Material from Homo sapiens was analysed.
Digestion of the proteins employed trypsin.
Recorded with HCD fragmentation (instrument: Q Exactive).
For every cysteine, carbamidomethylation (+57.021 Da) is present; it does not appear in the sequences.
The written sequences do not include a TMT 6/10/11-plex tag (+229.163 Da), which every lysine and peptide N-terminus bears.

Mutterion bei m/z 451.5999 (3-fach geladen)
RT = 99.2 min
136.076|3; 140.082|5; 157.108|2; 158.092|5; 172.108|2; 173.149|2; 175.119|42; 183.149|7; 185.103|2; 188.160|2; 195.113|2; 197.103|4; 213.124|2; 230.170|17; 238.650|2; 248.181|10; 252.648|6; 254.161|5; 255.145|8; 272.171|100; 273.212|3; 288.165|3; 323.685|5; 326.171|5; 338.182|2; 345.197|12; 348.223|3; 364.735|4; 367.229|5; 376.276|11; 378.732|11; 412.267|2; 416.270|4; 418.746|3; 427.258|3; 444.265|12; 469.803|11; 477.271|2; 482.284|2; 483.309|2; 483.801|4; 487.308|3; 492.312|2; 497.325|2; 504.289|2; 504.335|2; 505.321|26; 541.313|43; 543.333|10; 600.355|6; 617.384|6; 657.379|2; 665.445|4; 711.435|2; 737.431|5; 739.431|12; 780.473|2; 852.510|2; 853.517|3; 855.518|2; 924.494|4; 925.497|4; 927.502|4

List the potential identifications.
DVVGRPIDPR
Estimated confidence: 99%

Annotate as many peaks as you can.
y1-18 = 157.108, y1-17 = 158.092, y1 = 175.119, whole tag = 230.170, y2-18 = 254.161, y2-17 = 255.145, y2 = 272.171, PID internal = 326.171, b1 = 345.197, b5(2+) = 378.732, VVGR internal = 412.267, a2 = 416.270, b6-17(2+) = 418.746, b6(2+) = 427.258, b2 = 444.265, b7(2+) = 483.801, b8(2+) = 541.313, b3 = 543.333, b4 = 600.355, b5-17 = 739.431

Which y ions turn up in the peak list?
y1 and y2.

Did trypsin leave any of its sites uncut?
No.

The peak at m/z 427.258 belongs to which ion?
Identity of m/z 427.258: b6(2+) - the first 6 residues (DVVGRP), charge 2+.